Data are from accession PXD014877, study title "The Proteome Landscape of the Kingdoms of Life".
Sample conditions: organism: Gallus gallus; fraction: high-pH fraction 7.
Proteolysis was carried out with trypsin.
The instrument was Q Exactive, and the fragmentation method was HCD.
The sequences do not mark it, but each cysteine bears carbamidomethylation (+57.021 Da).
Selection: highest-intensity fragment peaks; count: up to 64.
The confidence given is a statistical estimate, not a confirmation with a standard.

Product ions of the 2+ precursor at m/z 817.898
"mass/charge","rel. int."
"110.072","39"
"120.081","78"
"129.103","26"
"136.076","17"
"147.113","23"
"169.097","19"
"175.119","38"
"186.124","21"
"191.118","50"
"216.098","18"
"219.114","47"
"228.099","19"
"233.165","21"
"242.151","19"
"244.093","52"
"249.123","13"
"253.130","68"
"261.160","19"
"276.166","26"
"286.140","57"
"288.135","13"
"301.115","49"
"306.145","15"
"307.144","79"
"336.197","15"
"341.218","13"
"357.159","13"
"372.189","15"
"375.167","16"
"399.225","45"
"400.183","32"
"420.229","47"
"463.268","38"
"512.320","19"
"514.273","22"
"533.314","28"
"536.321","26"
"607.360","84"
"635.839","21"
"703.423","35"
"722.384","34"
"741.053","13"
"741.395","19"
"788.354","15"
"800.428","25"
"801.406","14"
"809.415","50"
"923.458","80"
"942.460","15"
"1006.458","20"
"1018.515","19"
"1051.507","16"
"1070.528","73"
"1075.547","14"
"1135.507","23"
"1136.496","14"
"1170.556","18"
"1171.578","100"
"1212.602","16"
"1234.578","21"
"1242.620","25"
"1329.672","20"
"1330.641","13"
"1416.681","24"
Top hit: AFSSATFNSDAFITR
Reliability: confident
Modifications: none
Monoisotopic mass: 1633.7736 Da
Explained intensity: 39%
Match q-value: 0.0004
Stretches of unproven order: A1-F2, F12-I13
Ion assignments:
- 175.119: y1
- 276.166: y2
- 536.321: y4
- 607.360: y5
- 722.384: y6
- 809.415: y7
- 923.458: y8
- 1070.528: y9
- 1171.578: y10
- 1242.620: y11
- 1416.681: y13
- 219.114: b2
- 306.145: b3
- 288.135: b3-H2O
- 375.167: b4-H2O
- 191.118: a2
- 120.081: imm F